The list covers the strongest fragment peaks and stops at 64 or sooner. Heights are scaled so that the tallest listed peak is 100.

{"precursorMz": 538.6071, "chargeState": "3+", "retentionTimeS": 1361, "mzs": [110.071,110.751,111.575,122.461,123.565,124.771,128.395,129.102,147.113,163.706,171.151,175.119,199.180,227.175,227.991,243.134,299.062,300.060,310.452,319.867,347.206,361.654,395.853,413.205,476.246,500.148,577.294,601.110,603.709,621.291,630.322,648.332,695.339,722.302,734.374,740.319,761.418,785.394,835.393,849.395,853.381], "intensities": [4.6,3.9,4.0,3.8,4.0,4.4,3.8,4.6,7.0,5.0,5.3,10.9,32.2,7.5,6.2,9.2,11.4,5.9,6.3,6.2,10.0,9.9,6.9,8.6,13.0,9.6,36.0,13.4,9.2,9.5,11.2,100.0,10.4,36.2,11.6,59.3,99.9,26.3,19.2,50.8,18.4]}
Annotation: 175.119 y1+ +R, 347.206 y3+ +TA, 476.246 y4+ +E, 577.294 y5+ +T, 648.332 y6+ +A, 761.418 y7+ +L, 740.319 b7+, 630.322 y6-H2O+, 722.302 b7-H2O+, 361.654 b7-H2O++, 835.393 b8-H2O+, 199.180 IL-CO internal, 227.175 IL internal, 110.071 H immonium
Proposed peptides:
- IAHGC(+57.02)NSILATETAR [0.99]
Modified residues: carbamidomethylation on C5 | Bond coverage: 7 of 14 | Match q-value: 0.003 | Neutral mass: 1612.799 Da | Termini: one end was not made by the enzyme

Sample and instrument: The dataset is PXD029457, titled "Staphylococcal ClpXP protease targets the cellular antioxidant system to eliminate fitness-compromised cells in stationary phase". Sample from Staphylococcus aureus. The digestion used trypsin. What were the spectra measured on? Orbitrap Fusion Lumos.